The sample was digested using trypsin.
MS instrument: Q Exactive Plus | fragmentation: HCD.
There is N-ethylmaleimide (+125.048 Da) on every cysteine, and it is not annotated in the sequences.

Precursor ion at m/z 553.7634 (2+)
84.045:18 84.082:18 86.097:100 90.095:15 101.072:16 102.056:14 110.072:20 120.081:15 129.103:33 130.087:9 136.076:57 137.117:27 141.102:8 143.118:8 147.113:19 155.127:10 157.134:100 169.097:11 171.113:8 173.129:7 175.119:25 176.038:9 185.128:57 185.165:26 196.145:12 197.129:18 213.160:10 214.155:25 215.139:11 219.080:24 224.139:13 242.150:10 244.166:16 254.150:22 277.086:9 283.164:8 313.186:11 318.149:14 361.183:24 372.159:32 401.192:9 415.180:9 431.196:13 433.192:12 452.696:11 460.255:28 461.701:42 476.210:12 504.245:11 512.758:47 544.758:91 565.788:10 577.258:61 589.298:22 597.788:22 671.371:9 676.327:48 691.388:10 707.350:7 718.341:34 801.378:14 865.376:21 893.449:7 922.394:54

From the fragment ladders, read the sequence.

In neutral form, the 2+ precursor at m/z 553.7634 has a mass of 1105.512 Da.

The y series is read from the C-terminus and starts from water plus a proton (19.018):
y1 185.128: +166.110 = R(+10.01)
y2 313.186: +128.058 = Q
y3 460.255: +147.069 = F
y4 589.298: +129.043 = E
y5 718.341: +129.043 = E
y6 865.376: +147.035 = M(+15.99)
MH+ - last y ion: 241.14 = a gap that fits L/I + Q (order open)

With a proton (1.007) as the starting point, the b ladder from the N-terminus reads:
b2 242.150: +241.143 = a gap that fits L/I + Q (order open)
b ion 922.394: +680.244 = a gap, left open
From the last b ion to the whole peptide (MH+ - H2O): 166.11 = R(+10.01)

From these steps alone: <241.143>M(ox)EEFQR(+10).

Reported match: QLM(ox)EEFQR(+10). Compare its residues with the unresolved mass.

- QL: calculated 241.143, observed 241.143
Whole peptide: calculated 1105.510 Da, measured 1105.512.

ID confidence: 0.99
Fragment matches: 86.097 = L/I immonium, 544.758 = precursor-18(2+), 185.128 = y1, 922.394 = b7, 718.341 = y5, 372.159 = b3-17, 460.255 = y3, 214.155 = a2, 589.298 = y4, 865.376 = y6, 84.045 = E-18 immonium, 101.072 = a1, 120.081 = F immonium, 801.378 = y6-64, 102.056 = E immonium, 224.139 = b2-18, 433.192 = y6(2+), 313.186 = y2, 242.150 = b2, 401.192 = y6-64(2+)